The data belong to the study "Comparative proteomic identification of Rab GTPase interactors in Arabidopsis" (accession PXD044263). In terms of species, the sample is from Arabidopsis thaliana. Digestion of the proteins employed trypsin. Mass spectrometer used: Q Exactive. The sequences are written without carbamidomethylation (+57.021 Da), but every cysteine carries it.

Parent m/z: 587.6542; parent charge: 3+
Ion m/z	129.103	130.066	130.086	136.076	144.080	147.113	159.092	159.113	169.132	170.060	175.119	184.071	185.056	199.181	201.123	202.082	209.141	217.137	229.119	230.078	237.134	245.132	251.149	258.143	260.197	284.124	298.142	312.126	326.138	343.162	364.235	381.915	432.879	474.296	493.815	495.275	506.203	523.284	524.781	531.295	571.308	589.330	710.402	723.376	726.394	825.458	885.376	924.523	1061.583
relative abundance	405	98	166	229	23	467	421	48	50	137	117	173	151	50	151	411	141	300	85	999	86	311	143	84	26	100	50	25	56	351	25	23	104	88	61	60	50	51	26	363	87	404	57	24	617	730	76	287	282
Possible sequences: {"NDIMLIHVVHGQGSIK": "99%"}
Mods: none
Calculated mass: 1759.9403 Da
Cleavages seen: 9 of 15
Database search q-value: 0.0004
Protein match: ATP synthase protein YMF19 (YMF19, P93303)
Observed mass: 1759.941 Da
Fragment assignments:
129.103  y1-H2O
130.086  y1-NH3
147.113  y1
201.123  int SI
202.082  a2
209.141  int HV-CO
217.137  int IM-CO
229.119  int DI
230.078  b2
237.134  int HV
245.132  int IM
251.149  int IH
258.143  y5-NH3^2
260.197  y2
326.138  b3-NH3
343.162  b3
364.235  int LIH
495.275  int MLIH
531.295  y10^2
589.330  y6
726.394  y7
825.458  y8
924.523  y9
1061.583  y10